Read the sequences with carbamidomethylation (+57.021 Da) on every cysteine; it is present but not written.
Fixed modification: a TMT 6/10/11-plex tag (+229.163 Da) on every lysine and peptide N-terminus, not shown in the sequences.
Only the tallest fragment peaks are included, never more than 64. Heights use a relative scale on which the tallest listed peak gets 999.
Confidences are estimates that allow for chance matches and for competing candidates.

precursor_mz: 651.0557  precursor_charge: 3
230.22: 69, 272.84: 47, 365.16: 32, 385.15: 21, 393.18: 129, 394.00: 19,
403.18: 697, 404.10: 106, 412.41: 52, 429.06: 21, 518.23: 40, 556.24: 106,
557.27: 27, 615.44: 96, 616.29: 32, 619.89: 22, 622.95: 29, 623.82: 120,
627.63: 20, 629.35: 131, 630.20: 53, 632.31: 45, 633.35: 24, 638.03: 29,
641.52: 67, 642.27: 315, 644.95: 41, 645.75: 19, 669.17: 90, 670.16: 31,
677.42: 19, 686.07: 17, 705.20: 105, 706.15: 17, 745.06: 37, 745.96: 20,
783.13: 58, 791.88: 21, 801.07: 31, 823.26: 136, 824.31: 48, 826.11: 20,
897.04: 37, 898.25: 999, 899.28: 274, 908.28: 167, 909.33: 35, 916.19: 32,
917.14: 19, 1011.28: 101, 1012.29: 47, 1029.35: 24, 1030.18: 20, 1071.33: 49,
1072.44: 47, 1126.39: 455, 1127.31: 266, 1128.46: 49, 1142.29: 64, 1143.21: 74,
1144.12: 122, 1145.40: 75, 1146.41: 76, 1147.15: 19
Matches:
#1 AQFEPNLVPKPPR (confidence 0.95)
Modifications: only the fixed ones
Calculated mass: 1950.1457 Da
Error: -0.2 ppm
Explained intensity: 9%
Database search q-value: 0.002
Taxon: Mus musculus
Observed mass: 1950.145 Da
Fragment ions: y5 (823.26); y9++ (623.82); b8-H2O++ or b8-NH3++ (556.24); b4 (705.20); y5 iso1 (824.31); b10++ (791.88); y12++ (826.11); b4 iso1 (706.15)

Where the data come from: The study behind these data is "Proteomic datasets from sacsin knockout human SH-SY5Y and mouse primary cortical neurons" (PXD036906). The biological material was derived from Mus musculus. Digest: trypsin. Fragmentation was carried out by CID. Fragment masses are of low resolution, good to about 0.5 m/z.